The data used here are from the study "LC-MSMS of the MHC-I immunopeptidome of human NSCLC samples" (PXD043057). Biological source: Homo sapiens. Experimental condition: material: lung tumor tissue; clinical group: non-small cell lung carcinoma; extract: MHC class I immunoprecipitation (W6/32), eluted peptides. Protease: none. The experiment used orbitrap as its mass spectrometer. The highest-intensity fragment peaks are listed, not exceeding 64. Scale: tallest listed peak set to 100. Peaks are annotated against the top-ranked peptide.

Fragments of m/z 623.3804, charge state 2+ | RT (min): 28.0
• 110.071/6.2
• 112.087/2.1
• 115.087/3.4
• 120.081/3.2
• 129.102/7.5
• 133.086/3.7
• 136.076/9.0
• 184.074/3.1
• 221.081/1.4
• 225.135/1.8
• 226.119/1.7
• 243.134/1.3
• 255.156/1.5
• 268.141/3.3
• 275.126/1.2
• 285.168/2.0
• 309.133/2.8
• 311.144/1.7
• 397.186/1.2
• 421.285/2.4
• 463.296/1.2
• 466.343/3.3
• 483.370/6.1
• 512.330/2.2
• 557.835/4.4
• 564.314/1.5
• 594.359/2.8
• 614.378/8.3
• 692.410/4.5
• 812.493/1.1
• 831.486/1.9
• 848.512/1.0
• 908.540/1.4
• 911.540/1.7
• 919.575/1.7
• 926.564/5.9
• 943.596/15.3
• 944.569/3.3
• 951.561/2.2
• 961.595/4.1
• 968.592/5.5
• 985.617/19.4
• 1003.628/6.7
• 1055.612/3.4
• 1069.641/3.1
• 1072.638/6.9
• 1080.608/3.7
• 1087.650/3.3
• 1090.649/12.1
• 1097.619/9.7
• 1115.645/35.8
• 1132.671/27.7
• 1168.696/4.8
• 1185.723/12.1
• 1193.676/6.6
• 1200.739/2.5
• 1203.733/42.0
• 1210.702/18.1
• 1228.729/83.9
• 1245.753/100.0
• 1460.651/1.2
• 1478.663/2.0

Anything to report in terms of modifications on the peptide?
No modifications to list.

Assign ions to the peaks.
mz,ion
112.087,imm. R-NH3
120.081,imm. F
243.134,y_2-H2O+
268.141,b_2-NH3+
285.168,b_2+
557.835,b_8++
564.314,y_4+
614.378,p-H2O++
692.410,y_5+
812.493,b_6-NH3+
831.486,y_6-NH3+
848.512,y_6+
944.569,y_7-NH3+
961.595,y_7+
968.592,b_7-NH3+
985.617,b_7+
1245.753,p+

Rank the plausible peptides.
QRLRKFREL (99%)